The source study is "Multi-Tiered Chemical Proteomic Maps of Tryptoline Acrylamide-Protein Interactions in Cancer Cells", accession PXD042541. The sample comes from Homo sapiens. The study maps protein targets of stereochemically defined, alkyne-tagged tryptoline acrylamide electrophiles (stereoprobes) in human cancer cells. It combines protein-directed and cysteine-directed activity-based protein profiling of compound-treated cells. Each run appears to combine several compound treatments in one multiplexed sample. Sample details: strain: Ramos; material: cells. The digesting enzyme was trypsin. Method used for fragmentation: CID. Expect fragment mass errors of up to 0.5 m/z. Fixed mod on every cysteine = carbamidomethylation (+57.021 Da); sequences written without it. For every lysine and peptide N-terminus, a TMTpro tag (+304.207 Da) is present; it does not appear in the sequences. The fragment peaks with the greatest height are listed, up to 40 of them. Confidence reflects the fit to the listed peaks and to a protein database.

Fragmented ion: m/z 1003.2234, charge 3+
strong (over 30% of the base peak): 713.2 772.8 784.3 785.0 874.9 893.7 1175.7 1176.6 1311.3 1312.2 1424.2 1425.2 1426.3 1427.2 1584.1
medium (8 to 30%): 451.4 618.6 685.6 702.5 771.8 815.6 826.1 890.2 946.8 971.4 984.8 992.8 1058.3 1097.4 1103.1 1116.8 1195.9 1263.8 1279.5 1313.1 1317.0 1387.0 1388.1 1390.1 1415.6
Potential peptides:
#1 ALEQFVKPEQLDGENSYK - high, 99%
Intensity explained: 34%; Bonds covered: 10 of 17; Protein match: Ubiquitin carboxyl-terminal hydrolase 42 (USP42, Q9H9J4); Location: 273-290; Precursor neutral mass: 3006.648 Da; Order not fixed by the main ion series: L2-E3, Q4-F5, P8-E9, D12-E14, N15-Y17
Ion assignments: {"y1+": 451.4, "b3+": 618.6, "b7++": 713.2, "y4+": 815.6, "b9++": 826.1, "b10++": 890.2, "b5+": 893.7, "b11++": 946.8, "y6-NH3+": 984.8, "b6+": 992.8, "y13++": 1058.3, "b14++": 1097.4, "y7+": 1116.8, "y15++": 1195.9, "b17++": 1279.5, "y17++": 1317.0, "y11+": 1584.1}